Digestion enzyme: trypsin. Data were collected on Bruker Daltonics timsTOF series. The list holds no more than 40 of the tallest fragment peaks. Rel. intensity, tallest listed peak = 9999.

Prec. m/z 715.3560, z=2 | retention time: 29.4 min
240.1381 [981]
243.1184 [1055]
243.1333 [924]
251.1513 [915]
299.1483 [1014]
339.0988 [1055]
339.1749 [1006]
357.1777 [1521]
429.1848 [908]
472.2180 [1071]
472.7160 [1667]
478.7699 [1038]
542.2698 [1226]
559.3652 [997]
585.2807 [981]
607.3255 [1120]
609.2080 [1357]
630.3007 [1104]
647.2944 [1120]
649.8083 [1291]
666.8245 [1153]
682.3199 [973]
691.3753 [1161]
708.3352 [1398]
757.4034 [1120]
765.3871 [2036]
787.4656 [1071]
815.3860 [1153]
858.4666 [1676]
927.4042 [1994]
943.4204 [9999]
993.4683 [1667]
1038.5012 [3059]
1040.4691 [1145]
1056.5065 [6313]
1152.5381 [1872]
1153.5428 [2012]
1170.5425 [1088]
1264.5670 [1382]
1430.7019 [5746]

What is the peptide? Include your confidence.
QYHLSANEINQI [99%]

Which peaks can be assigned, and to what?
y2-NH3 at 243.13 | internal HL at 251.15 | y3-NH3 at 357.18 | b3 at 429.18 | b8++ at 472.22 | b4 at 542.27 | b11++ at 649.81 | b6-H2O at 682.32 | b8 at 943.42 | b9-H2O at 1038.50 | b9 at 1056.51 | b10-H2O at 1152.54 | b10-H2O isotope at 1153.54 | b10 at 1170.54

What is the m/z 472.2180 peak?
m/z 472.2180 is identified as b8++, representing the first 8 residues (QYHLSANE), charge 2+.

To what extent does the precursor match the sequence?
Taking 715.3571 as the calculated m/z, the error equals -1.6 ppm.

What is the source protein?
UPF0304 protein YfbU (yfbU, Q8XCV1, Escherichia coli), residues 150 to 161.